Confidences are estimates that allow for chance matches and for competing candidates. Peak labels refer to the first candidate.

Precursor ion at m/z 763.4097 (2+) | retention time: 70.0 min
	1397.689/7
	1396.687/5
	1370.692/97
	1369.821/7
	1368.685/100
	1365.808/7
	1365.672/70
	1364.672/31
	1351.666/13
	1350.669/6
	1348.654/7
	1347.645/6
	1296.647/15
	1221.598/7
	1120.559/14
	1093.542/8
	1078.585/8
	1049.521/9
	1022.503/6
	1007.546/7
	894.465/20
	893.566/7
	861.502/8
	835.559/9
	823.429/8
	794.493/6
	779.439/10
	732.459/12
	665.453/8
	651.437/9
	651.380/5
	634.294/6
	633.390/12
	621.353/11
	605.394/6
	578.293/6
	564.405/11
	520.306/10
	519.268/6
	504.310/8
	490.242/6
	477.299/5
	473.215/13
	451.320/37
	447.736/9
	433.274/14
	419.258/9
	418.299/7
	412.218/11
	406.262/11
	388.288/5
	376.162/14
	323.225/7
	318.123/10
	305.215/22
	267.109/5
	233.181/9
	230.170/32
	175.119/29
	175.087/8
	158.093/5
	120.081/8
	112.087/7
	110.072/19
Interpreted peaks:
immonium R-NH3: 112.087
y1-NH3: 158.093
y1: 175.119
tag ion: 305.215
y2-NH3: 318.123
b1: 406.262
b2: 477.299
y4: 519.268
b4: 621.353
b5: 823.429
b6: 894.465
b7: 1007.546
y9: 1049.521
b8: 1078.585
y10: 1120.559
ID: [TMTpro]-TASGW[Oxidation]ALALC[Carbamidomethyl]R
Conf.: high
Alternatives: nothing close
Mods: a TMTpro tag on the N-terminus, oxidation on W5 and carbamidomethylation on C10
Monoisotopic mass: 1524.8043 Da
Precursor error: +0.3 ppm
Share of listed intensity explained: 19%
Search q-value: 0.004
Organism: Homo sapiens
Precursor neutral mass: 1524.805 Da
Residues the ladder does not order: S3-G4, L9-C10

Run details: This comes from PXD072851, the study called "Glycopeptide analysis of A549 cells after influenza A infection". Protein cleavage by trypsin. The fragmentation method was HCD.